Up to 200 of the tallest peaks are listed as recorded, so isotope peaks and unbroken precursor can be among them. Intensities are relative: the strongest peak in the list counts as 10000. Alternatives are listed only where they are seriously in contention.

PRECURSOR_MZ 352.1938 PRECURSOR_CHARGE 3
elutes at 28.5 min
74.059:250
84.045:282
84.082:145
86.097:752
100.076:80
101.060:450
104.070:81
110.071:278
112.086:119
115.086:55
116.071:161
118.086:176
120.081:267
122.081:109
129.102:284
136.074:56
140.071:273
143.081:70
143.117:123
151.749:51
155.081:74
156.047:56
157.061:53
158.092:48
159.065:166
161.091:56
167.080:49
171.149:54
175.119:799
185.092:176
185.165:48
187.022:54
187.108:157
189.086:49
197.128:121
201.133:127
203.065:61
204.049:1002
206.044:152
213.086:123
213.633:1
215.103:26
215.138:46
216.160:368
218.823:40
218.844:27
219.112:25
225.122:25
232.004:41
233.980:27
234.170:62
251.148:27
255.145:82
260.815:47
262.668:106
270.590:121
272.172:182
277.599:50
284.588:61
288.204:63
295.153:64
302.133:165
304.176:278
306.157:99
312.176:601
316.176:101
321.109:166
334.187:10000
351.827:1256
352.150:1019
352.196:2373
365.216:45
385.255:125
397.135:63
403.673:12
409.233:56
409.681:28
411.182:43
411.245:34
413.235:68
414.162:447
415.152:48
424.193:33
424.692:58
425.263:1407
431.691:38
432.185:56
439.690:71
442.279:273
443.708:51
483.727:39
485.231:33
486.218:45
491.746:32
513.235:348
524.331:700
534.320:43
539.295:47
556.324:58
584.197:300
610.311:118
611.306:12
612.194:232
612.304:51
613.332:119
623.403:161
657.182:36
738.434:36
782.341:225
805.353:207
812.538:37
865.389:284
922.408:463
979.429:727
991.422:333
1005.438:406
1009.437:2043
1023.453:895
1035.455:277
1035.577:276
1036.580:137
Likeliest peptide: QTSDVVIHR [99%]
Intensity explained: 25%
Protein match: Membrane-associated guanylate kinase, WW and PDZ domain-containing protein 2 (MAGI2, Q86UL8)
Location: 917-925
Species: Homo sapiens
Observed mass: 1053.560 Da
Order not shown by the fragments: Q1-T2
Marked peaks: 74.059 -> immonium T; 84.045 -> immonium Q-NH3; 86.097 -> immonium L/I; 110.071 -> immonium H; 112.086 -> immonium R-NH3; 158.092 -> y1-NH3+; 175.119 -> y1+; 213.086 -> b2-NH3+; 262.668 -> y4++; 295.153 -> y2-NH3+; 312.176 -> y2+; 352.196 -> precursor+++; 413.235 -> y7++; 414.162 -> b4-H2O+; 415.152 -> b4-NH3+; 425.263 -> y3+; 513.235 -> b5-H2O+; 524.331 -> y4+; 612.304 -> b6-H2O+; 623.403 -> y5+; 738.434 -> y6+

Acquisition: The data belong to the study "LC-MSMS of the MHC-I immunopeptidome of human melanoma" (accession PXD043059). The sample is from Homo sapiens. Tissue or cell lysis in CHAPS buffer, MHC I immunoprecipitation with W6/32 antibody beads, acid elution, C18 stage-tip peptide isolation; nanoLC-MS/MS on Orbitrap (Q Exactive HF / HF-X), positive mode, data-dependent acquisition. Experimental condition: extract: MHC class I immunoprecipitated peptides. The analysis was done without digesting the sample with a protease.